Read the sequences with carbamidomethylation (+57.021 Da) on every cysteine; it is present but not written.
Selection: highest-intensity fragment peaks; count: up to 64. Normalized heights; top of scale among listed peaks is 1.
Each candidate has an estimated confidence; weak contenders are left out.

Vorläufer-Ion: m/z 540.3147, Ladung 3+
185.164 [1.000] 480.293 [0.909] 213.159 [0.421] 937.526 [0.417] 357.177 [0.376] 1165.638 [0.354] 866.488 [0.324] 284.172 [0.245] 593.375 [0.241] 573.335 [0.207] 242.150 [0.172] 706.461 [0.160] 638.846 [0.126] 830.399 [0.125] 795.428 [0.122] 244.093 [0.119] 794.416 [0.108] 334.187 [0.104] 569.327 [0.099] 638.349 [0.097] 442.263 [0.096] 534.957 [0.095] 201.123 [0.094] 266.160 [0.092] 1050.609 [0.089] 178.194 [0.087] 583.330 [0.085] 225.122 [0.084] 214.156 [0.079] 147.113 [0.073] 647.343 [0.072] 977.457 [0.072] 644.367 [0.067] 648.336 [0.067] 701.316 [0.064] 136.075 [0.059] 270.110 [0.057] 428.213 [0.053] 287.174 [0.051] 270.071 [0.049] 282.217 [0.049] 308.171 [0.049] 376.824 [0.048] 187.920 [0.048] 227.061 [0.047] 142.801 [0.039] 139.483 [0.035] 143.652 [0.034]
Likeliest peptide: VIIQDIACLLPVHK - 99%
PTMs: only the fixed ones; Formula: C74H127N19O19S; Calculated monoisotopic mass: 1617.9276 Da; Mass error: -3.3 ppm; Matched intensity: 73%; Bond coverage: 10 of 13; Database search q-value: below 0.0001; Protein match: GATOR2 complex protein WDR59 (WDR59, Q6PJI9); Organism: Homo sapiens; Residues whose order the peaks leave open: V1-I2, I3-Q4, P11-V12
Ion assignments:
| m/z | ion |
|---|---|
| 147.113 | y1 |
| 284.172 | y2 |
| 480.293 | y4 |
| 593.375 | y5 |
| 706.461 | y6 |
| 866.488 | y7 |
| 937.526 | y8 |
| 1050.609 | y9 |
| 1165.638 | y10 |
| 213.159 | b2 |
| 569.327 | b5 |
| 266.160 | y2-H2O |
| 638.349 | y11-H2O^2 |
| 185.164 | a2 |
| 214.156 | internal IQ-CO |
| 242.150 | internal IQ |
| 244.093 | internal QD |
| 334.187 | internal PVH |
| 357.177 | internal IQD |
| 428.213 | internal QDIA |
| 638.846 | y11-H2O^2 13C |

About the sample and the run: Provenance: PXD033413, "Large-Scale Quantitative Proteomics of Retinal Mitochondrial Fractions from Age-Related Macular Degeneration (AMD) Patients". Source species: Homo sapiens. Sample details: material: retinal pigment epithelium, organelle-enriched fraction; clinical group: early AMD (Minnesota Grading System stage 2). Digested with trypsin. Spectra were acquired on Orbitrap Fusion Lumos.